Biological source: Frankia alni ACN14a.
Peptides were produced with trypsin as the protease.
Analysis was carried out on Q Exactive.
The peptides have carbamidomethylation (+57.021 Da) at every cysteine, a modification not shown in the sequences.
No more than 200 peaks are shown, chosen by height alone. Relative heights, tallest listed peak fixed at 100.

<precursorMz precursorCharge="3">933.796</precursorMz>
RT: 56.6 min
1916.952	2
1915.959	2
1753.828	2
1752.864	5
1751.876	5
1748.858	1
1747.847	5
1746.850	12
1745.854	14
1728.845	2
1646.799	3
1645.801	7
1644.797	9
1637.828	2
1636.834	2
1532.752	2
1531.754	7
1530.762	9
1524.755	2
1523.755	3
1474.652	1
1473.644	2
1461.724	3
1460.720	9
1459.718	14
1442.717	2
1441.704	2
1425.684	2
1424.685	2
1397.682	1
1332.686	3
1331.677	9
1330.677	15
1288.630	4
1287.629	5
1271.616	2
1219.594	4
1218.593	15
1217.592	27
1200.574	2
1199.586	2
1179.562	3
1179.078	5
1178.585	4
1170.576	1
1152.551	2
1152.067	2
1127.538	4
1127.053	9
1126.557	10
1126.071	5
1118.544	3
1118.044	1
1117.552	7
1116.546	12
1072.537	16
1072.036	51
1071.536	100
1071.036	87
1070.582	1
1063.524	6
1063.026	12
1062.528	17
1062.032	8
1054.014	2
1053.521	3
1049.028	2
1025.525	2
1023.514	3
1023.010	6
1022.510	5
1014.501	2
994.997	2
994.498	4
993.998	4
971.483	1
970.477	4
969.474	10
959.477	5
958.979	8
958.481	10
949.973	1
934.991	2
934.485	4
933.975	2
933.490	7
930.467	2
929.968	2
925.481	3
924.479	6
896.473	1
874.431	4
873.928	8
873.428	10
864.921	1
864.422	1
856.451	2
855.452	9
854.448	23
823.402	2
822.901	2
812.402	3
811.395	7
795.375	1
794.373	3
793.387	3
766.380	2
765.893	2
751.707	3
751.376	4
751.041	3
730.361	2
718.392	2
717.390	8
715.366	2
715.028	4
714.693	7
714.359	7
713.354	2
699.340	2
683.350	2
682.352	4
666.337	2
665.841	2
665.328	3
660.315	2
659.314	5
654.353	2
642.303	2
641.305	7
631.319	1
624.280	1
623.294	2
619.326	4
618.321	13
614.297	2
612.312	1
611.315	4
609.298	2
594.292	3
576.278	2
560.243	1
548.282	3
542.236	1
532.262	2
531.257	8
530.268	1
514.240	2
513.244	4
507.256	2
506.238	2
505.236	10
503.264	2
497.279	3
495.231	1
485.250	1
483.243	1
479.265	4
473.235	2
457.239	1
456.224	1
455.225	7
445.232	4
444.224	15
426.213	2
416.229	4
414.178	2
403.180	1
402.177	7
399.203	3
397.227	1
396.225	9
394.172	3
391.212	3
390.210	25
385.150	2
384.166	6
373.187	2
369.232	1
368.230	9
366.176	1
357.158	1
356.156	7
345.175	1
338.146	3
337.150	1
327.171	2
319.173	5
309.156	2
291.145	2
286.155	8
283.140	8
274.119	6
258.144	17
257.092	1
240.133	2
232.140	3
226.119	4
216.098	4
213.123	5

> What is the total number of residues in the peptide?
27 residues long.

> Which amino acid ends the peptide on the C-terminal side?
Arginine (R).

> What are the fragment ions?
y2 +GR at 232.14, y3 +S at 319.17, y4 +A at 390.21, y5 +D at 505.24, y6 +I at 618.32, y7 +V at 717.39, y8 +H at 854.45, y9 +D at 969.47, y10 +F at 1116.55, y11 +T at 1217.59, y11++ at 609.30, y12 +I at 1330.68, y12++ at 665.84, y13 +E at 1459.72, y13++ at 730.36, y14 +A at 1530.76, y15 +N at 1644.80, y15++ at 822.90, y16 +T at 1745.85, y16++ at 873.43, y17++ +I at 929.97, y18 +G at 1915.96, y18++ at 958.48, y19++ +A at 994.00, y20++ +G at 1022.51, y21++ +P at 1071.04, y23++ +SQ at 1178.59, y24++ +W at 1271.62, b3 +SAV at 258.14, b4 +W at 444.22, b5 +S at 531.26, b6 +Q at 659.31, y4-NH3 at 373.19, y11-H2O at 1199.59, y11-NH3 at 1200.57, y13-H2O at 1441.70, y16-H2O++ at 864.42, y18-NH3++ at 949.97, y21-H2O++ at 1062.03, y21-NH3++ at 1062.53, y22-NH3++ at 1126.56, b3-H2O at 240.13, b4-H2O at 426.21, b5-H2O at 513.24, b6-H2O at 641.31, a4 at 416.23, a5 at 503.26, a6 at 631.32, internal SQ at 216.10, internal QP at 226.12, internal WS at 274.12, internal QPG at 283.14, internal VW at 286.16, internal WSQ-H2O at 384.17, internal PGAGI at 396.23, internal WSQ at 402.18, y4 iso1 at 391.21, internal PGAGI iso1 at 397.23, internal WSQ iso1 at 403.18, b4 iso1 at 445.23, y5 iso1 at 506.24, b5 iso1 at 532.26, y6 iso1 at 619.33, b6-H2O iso1 at 642.30, b6 iso1 at 660.32, y12++ iso1 at 666.34, y7 iso1 at 718.39, y15++ iso1 at 823.40, y8 iso1 at 855.45, y8 iso2 at 856.45, y16-H2O++ iso1 at 864.92, y16++ iso1 at 873.93, y16++ iso2 at 874.43, y17++ iso1 at 930.47, y18++ iso1 at 958.98, y18++ iso2 at 959.48, y9 iso1 at 970.48, y9 iso2 at 971.48, y19++ iso1 at 994.50, y19++ iso2 at 995.00, y20++ iso1 at 1023.01, y20++ iso2 at 1023.51, y21-NH3++ iso1 at 1063.03, y21-NH3++ iso2 at 1063.52, y21++ iso1 at 1071.54, y21++ iso2 at 1072.04, y21++ iso3 at 1072.54, y10 iso1 at 1117.55, y22-NH3++ iso1 at 1127.05, y23++ iso1 at 1179.08, y11 iso1 at 1218.59, y11 iso2 at 1219.59, y12 iso1 at 1331.68, y12 iso2 at 1332.69, y13-H2O iso1 at 1442.72, y13 iso1 at 1460.72, y13 iso2 at 1461.72, y14 iso1 at 1531.75, y14 iso2 at 1532.75, y15 iso1 at 1645.80, y15 iso2 at 1646.80, y16 iso1 at 1746.85, y16 iso2 at 1747.85, y16 iso3 at 1748.86, y18 iso1 at 1916.95

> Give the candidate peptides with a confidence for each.
SAVWSQPGAGITNAEITFDHVIDASGR (high, 99%)

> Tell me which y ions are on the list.
y2, y3, y4, y5, y6, y7, y8, y9, y10, y11, y12, y13, y14, y15, y16, y17, y18, y19, y20, y21, y23 and y24.

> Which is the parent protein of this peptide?
Halogenase (FRAAL4634, Q0RGW0), residues 139 to 165.

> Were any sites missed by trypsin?
The peptide contains none.

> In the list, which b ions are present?
b3, b4, b5 and b6.